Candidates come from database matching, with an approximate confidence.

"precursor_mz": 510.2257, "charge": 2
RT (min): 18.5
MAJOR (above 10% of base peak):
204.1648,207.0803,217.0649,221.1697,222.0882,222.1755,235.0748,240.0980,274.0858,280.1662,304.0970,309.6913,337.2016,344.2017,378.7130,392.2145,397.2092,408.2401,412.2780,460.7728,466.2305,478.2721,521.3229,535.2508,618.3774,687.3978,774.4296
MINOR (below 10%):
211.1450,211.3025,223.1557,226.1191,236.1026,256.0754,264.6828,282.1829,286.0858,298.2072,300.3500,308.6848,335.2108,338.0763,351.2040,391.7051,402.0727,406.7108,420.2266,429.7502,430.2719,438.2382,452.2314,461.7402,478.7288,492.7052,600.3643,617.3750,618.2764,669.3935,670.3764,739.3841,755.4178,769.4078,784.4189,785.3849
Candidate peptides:
1) M[+15.9949]SS[+79.9663]PLADAK[+4.0251]: very high
Theoretical neutral mass: 1018.4344 Da | Precursor mass error: +2.4 ppm | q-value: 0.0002 | Protein: Nuclear pore complex protein Nup153 (NUP153, P49790)
Fragment assignments:
| m/z | ion |
|---|---|
| 222.1755 | y2 |
| 618.3774 | y6 |
| 408.2401 | y4 |
| 687.3978 | y7-H3PO4 |
| 397.2092 | int(PLAD) |
| 337.2016 | y3 |
| 344.2017 | y7-H3PO4^2 |
| 235.0748 | b2 |
| 304.0970 | b3-H3PO4 |
| 521.3229 | y5 |
| 217.0649 | b2-H2O |
| 774.4296 | y8-H3PO4 |
| 309.6913 | y6^2 |
| 204.1648 | y2-H2O |
| 207.0803 | a2 |
| 211.1450 | int(PL) |
| 402.0727 | b3 |
| 338.0763 | b3-CH4SO |
| 282.1829 | int(PLA) |
| 600.3643 | y6-H2O |

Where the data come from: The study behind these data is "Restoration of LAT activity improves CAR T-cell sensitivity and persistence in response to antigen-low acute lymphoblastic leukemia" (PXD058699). Source species: Homo sapiens. Digestion: trypsin. Spectra were recorded on Q Exactive HF-X using HCD fragmentation.